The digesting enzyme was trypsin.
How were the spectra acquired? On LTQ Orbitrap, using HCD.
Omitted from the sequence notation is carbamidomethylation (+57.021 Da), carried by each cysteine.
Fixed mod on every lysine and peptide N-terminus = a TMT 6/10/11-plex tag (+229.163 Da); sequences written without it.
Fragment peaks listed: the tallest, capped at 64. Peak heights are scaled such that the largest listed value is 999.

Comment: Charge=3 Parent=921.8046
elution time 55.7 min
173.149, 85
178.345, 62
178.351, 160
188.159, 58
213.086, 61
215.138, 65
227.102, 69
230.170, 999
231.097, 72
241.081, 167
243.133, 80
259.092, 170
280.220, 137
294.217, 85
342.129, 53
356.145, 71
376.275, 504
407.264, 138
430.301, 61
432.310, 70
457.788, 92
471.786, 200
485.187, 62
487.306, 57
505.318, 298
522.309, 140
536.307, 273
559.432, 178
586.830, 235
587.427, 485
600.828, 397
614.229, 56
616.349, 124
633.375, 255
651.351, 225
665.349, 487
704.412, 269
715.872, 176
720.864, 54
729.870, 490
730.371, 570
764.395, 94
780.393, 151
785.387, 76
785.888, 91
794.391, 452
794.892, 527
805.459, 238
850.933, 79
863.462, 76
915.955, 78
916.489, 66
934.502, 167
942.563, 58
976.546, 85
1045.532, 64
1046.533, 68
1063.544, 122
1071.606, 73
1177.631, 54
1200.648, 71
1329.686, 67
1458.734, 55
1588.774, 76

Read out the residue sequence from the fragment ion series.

Precursor neutral mass is 2762.392 Da (m/z 921.8046, charge state 3+).

y ladder as read from the C-terminus, with water plus a proton (19.018) as the base:
y1 376.275: +357.257 = K(+229.16)
y2 505.318: +129.043 = E
y3 633.375: +128.057 = Q
y4 704.412: +71.037 = A
y5 805.459: +101.047 = T
y6 934.502: +129.043 = E
y7 1063.544: +129.042 = E
Intact peptide (MH+) less the final y ion: 1699.86 = an open gap

Starting from a proton (1.007), the b series reads from the N-terminus:
b1 587.427: +586.420 = K(+229.16) with the terminal +229.16
b? 942.563: +355.136 = an open gap
b? 1071.606: +129.043 = E
b? 1200.648: +129.042 = E
b? 1329.686: +129.038 = E
b? 1458.734: +129.048 = E

Joining the ladders at b 1458.734 and y 1063.544: 242.13 = tentatively E + L/I, order unknown

These singly charged ions give only part of the sequence: K[355.136 Da]EEEE[242.13 Da]EETAQEK.

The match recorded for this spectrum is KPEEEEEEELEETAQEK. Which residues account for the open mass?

Gap 355.136 -> PEE (355.138)
Gap 242.13 -> EL (242.127)
Whole peptide: calculated 2762.395 Da, measured 2762.392.

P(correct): 0.99
Marked peaks: 376.28 is y1, 505.32 is y2, 633.38 is y3, 704.41 is y4, 805.46 is y5, 934.50 is y6, 1063.54 is y7, 587.43 is b1, 294.22 is b1^2, 407.26 is b3^2, 942.56 is b4, 471.79 is b4^2, 1071.61 is b5, 536.31 is b5^2, 1200.65 is b6, 600.83 is b6^2, 1329.69 is b7, 665.35 is b7^2, 1458.73 is b8, 729.87 is b8^2, 794.39 is b9^2, 850.93 is b10^2, 487.31 is y2-H2O, 616.35 is y3-NH3, 916.49 is y6-H2O, 1045.53 is y7-H2O, 720.86 is b8-H2O^2, 785.39 is b9-H2O^2, 559.43 is a1, 213.09 is internal ET-H2O, 215.14 is internal EL-CO, 227.10 is internal PE, 231.10 is internal ET, 241.08 is internal EE-H2O, 243.13 is internal EL, 259.09 is internal EE, 356.15 is internal PEE, 485.19 is internal PEEE, 614.23 is internal PEEEE, 230.17 is tag ion, 730.37 is b8^2 isotope, 785.89 is b9-H2O^2 isotope, 794.89 is b9^2 isotope, 1046.53 is y7-H2O isotope